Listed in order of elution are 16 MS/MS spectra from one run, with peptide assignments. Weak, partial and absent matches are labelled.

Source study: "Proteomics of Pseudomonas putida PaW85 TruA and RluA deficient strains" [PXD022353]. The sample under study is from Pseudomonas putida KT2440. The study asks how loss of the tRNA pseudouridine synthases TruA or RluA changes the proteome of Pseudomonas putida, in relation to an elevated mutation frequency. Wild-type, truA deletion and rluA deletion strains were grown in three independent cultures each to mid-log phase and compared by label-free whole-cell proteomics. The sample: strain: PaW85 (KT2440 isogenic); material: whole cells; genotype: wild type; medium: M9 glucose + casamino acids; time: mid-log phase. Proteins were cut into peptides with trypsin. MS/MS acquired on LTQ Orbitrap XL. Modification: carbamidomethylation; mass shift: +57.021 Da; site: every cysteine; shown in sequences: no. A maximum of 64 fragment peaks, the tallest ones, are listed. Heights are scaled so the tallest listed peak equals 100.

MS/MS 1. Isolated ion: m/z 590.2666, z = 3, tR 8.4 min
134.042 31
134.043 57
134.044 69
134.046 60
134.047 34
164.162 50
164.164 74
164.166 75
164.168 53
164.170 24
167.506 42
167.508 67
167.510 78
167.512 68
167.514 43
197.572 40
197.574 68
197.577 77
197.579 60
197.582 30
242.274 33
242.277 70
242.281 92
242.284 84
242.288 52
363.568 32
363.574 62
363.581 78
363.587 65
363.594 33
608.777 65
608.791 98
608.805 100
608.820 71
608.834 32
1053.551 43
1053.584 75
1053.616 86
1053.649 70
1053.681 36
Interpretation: not identified

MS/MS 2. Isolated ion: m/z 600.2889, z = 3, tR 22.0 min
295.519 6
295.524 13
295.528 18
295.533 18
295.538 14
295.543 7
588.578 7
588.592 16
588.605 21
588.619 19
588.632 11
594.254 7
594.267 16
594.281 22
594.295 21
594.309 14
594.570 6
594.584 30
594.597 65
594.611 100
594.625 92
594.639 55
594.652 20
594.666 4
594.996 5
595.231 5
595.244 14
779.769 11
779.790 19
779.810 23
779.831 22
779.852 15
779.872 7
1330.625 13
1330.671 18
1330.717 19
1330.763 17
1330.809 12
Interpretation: no reliable match

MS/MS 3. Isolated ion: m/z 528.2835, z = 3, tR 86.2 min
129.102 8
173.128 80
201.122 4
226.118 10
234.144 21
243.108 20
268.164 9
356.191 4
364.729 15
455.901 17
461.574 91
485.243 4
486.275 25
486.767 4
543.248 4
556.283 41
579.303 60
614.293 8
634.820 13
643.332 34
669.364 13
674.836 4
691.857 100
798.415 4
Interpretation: SLPQADQDNIIGRR
Probability correct: 0.85
Modifications: none
Intensity explained: 73%
Labelled peaks:
mz,ion
173.13,a2
201.12,b2
226.12,PQ internal
364.73,y6++
461.57,y12+++
486.28,y8++
579.30,y10++
634.82,y11-NH3++
643.33,y11++
691.86,y12++

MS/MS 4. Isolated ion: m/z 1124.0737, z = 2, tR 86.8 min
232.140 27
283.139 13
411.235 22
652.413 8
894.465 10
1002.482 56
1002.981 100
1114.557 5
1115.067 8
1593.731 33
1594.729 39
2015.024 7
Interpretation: no confident match

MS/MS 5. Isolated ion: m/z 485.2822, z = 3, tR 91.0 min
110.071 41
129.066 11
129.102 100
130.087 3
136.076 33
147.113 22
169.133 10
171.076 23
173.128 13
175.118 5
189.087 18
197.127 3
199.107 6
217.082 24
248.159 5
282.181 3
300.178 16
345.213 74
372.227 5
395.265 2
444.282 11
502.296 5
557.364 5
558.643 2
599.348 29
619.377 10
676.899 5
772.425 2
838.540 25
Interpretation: TDDGVKPAIIVPTK
Probability correct: 0.98
Modifications: none
Intensity explained: 60%
Labelled peaks:
mz,ion
129.10,y1-H2O
130.09,y1-NH3
147.11,y1
189.09,a2
217.08,b2
248.16,y2
282.18,PAI internal
345.21,y3
395.27,PAII internal
444.28,y4
557.36,y5
619.38,y12++
676.90,y13++
838.54,y8

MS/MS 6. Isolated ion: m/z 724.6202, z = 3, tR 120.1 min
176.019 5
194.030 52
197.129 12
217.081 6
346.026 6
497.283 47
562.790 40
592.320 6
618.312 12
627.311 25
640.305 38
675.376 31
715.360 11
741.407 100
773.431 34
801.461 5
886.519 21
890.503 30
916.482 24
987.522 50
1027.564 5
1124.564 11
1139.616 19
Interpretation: unknown

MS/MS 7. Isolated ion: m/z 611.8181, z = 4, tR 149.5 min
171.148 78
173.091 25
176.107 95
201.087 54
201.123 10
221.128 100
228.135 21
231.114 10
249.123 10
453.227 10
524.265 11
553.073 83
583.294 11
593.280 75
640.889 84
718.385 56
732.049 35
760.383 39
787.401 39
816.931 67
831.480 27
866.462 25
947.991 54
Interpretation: no peptide assigned

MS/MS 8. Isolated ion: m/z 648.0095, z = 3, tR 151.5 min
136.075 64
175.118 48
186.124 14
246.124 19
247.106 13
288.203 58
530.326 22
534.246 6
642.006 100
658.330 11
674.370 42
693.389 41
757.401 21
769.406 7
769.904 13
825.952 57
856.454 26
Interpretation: QYLNRVPSQYYLELR
Probability correct: 0.99
Modifications: none
Intensity explained: 83%
Labelled peaks:
mz,ion
136.08,Imm-Y
175.12,y1
288.20,y2
530.33,y4
642.01,p-H2O+++
658.33,b5-NH3
693.39,y5
757.40,b6-NH3
769.41,y12++
769.90,y12++ isotope
825.95,y13++
856.45,y6

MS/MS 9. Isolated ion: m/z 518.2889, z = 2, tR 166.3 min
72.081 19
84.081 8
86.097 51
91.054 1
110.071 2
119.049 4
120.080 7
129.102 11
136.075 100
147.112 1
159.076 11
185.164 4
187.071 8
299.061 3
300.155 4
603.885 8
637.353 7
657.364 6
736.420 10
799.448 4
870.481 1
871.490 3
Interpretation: DAIVTFLEK
Probability correct: 0.80
Labelled peaks:
mz,ion
72.08,Imm-V
84.08,Imm-K-NH3
86.10,Imm-L/I
120.08,Imm-F
129.10,y1-H2O
147.11,y1
159.08,a2
187.07,b2
300.16,b3
637.35,y5
736.42,y6

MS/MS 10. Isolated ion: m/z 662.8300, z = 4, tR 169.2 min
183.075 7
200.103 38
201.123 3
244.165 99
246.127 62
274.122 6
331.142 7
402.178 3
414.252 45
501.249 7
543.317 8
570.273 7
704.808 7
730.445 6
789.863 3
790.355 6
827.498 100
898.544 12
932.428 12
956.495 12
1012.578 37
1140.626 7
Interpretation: CLNGLEHFDQGHVAIDGLQLADPK at M+1
Probability correct: 0.80
Next best: CLNGLEHFDEGHVAIDGLQLADPK (confidence 0.10)
The fragments do not clearly separate these candidates.
Labelled peaks (first sequence):
mz,ion
244.17,y2
246.13,a2
274.12,b2
543.32,y5
704.81,b12++
789.86,b14++
932.43,b17++
956.50,y9
1140.63,y11

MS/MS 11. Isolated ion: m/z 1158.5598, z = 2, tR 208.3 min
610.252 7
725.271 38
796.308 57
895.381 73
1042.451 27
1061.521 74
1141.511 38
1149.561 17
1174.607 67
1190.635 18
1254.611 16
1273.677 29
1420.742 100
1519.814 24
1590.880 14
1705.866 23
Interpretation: not identified

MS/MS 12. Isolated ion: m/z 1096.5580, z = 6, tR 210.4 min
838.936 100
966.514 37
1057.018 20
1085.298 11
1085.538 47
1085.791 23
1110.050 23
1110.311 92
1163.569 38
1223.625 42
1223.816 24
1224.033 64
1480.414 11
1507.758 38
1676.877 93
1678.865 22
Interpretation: none found

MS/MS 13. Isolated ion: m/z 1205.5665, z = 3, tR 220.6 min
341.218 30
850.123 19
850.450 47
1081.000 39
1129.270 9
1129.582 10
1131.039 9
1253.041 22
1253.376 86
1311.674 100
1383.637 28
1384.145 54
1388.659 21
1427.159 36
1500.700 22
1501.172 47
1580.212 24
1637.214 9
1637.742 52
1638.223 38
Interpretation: no peptide assigned

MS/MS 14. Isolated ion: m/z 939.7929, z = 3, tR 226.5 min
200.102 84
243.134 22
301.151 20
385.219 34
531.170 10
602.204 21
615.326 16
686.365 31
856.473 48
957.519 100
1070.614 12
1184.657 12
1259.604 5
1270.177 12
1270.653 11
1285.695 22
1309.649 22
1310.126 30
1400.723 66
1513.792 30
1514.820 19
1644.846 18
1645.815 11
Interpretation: AQTSSAANWQQMIDTNITGLAMVTHK
Probability correct: 0.99
Modifications: none
Intensity explained: 79%
Labelled peaks:
mz,ion
200.10,b2
301.15,b3
385.22,y3
615.33,y5
686.37,y6
856.47,y8
957.52,y9
1070.61,y10
1184.66,y11
1285.70,y12
1309.65,y24++
1400.72,y13
1513.79,y14
1644.85,y15

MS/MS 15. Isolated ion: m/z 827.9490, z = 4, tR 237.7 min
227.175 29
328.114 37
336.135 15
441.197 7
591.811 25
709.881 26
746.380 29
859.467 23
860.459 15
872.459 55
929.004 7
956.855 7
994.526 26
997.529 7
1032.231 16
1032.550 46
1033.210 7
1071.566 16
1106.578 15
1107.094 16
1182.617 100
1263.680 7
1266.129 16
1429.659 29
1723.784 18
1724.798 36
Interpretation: TLLNNDISLLAFHLPLDVHPDVGNNVQLAR
Probability correct: 0.90
Modifications: none
Intensity explained: 49%
Labelled peaks:
mz,ion
227.18,LL internal
591.81,y11++
709.88,y13++
872.46,y16++
929.00,y17++
994.53,y27+++
997.53,y18++
1032.23,y28+++
1106.58,y20++
1182.62,y11

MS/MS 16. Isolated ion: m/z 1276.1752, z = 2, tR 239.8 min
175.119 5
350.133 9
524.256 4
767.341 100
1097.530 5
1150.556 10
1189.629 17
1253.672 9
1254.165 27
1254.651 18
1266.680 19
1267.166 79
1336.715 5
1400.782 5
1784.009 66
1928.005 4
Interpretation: not identified